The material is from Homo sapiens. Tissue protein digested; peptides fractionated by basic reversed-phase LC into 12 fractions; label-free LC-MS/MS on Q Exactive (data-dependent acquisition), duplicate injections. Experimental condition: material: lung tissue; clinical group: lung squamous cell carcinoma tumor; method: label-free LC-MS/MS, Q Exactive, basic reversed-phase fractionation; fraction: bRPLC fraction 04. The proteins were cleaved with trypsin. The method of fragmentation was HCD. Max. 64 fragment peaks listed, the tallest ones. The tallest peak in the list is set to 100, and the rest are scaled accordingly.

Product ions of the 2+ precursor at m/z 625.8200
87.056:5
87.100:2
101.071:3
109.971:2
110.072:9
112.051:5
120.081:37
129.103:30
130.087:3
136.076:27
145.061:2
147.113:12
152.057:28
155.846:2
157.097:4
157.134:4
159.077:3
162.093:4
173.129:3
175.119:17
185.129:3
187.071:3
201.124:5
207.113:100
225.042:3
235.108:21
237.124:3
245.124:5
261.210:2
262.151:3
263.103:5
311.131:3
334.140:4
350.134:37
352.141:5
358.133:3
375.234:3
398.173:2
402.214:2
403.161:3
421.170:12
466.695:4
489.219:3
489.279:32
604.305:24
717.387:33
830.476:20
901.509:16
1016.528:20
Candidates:
1. SFDALLDNLSR (prob. 0.99)
Modifications: none
Molecular formula: C54H87N15O19
Monoisotopic mass: 1249.6303 Da
Precursor error: -3.8 ppm
Cleavages seen: 9 of 10
Protein match: Oxygen-regulated protein 1 (RP1, P56715)
Neutral mass: 1249.625 Da
Stretches of unproven order: S1-F2
Matched peaks: 87.06 (imm N), 120.08 (imm F), 157.13 (int(AL-CO)), 159.08 (int(DA-CO)), 173.13 (int(LS-CO)), 175.12 (y1), 185.13 (int(AL)), 187.07 (int(DA)), 201.12 (int(LS)), 207.11 (a2), 235.11 (b2), 245.12 (y2-NH3), 262.15 (y2), 263.10 (int(FD)), 334.14 (int(FDA)), 350.13 (b3), 375.23 (y3), 403.16 (b4-H2O), 421.17 (b4), 489.28 (y4), 604.31 (y5), 717.39 (y6), 830.48 (y7), 901.51 (y8), 1016.53 (y9)